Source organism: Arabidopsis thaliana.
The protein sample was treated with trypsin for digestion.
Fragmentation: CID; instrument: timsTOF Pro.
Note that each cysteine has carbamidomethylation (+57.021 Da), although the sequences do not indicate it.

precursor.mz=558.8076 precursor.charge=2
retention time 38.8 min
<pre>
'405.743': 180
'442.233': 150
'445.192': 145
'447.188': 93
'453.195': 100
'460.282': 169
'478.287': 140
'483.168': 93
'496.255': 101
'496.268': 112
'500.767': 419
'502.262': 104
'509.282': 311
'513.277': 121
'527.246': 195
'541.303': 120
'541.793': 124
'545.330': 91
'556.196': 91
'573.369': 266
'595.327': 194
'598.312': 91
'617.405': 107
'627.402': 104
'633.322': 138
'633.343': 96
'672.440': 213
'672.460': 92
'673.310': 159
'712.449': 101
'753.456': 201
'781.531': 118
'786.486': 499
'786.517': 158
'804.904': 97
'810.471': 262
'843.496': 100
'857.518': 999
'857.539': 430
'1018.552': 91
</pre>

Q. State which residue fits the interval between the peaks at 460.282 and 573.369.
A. The gap equals 113.087 and corresponds to leucine or isoleucine (L/I), which has a residue mass of 113.084.

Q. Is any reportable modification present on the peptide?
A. None.

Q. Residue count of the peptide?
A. Length: 10 residues.

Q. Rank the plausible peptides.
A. VCANVLDVVK [confident]

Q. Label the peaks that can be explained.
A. 857.518 -> y8, 786.486 -> y7, 500.767 -> y9-NH3^2, 509.282 -> y9^2, 573.369 -> y5, 672.440 -> y6, 460.282 -> y4, 442.233 -> internal-NVLD, 445.192 -> b4

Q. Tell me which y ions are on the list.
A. y4, y5, y6, y7, y8 and y9.

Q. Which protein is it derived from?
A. Bifunctional inhibitor/lipid-transfer protein/seed storage 2S albumin superfamily protein (MQD22.2, Q9FJS1), residues 56 to 65.

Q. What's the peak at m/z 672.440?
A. The m/z 672.440 peak is y6, meaning the last 6 residues (VLDVVK), charge 1+.